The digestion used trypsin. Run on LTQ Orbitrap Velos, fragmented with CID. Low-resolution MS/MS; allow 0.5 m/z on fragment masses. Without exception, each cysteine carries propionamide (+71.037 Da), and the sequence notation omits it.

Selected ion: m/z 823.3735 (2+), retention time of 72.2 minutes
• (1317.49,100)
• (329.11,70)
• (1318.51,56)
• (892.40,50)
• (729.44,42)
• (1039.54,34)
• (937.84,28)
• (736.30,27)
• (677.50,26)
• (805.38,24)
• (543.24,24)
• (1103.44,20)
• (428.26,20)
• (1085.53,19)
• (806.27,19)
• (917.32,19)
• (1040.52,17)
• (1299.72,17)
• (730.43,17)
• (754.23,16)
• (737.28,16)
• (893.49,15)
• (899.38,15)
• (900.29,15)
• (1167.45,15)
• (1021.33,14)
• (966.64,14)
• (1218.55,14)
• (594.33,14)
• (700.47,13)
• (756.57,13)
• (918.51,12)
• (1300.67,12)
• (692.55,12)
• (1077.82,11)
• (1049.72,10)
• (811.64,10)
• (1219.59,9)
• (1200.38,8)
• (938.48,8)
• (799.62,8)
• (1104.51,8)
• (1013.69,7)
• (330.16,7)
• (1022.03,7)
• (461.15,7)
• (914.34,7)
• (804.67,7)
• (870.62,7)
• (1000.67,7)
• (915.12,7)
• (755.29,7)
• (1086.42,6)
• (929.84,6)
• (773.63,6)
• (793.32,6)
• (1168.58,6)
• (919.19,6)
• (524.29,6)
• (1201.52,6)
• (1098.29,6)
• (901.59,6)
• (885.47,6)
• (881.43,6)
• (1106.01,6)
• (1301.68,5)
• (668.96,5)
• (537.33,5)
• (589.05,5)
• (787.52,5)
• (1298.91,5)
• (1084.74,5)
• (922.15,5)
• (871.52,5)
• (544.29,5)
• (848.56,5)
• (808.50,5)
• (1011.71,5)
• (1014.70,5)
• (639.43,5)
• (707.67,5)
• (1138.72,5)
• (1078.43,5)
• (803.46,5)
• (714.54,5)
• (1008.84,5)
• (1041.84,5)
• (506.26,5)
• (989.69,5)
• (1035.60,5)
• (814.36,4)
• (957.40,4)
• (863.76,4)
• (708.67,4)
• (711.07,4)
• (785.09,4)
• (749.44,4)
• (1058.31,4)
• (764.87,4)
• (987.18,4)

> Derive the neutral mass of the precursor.
From (m/z − 1.00728) × 2 we get 1644.732 Da.

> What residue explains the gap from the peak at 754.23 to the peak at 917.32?
Here the gap is 163.09, a match for tyrosine (Y) with its residue mass of 163.06.

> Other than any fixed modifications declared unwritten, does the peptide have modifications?
No, there is none to report.

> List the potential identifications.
{"EYWQFYWDVPGR": "99%"}

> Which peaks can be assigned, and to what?
y3 +PGR (329.11), y4 +V (428.26), y5 +D (543.24), y6 +W (729.44), y7 +Y (892.40), y8 +F (1039.54), y9 +Q (1167.45), y10 2+ +W (677.50), b5 (754.23), b6 +Y (917.32), b7 +W (1103.44), b8 +D (1218.55), b9 +V (1317.49), b3-H2O (461.15), b5-H2O (736.30), b6-H2O (899.38), b8-H2O (1200.38), p-H2O 2+ (814.36), y5 iso1 (544.29), y6 iso1 (730.43), b5 iso1 (755.29), y7 iso1 (893.49), b6 iso1 (918.51), y8 iso1 (1040.52), b7 iso1 (1104.51), y9 iso1 (1168.58), b8 iso1 (1219.59), b9 iso1 (1318.51)

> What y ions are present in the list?
y3, y4, y5, y6, y7, y8, y9 and y10.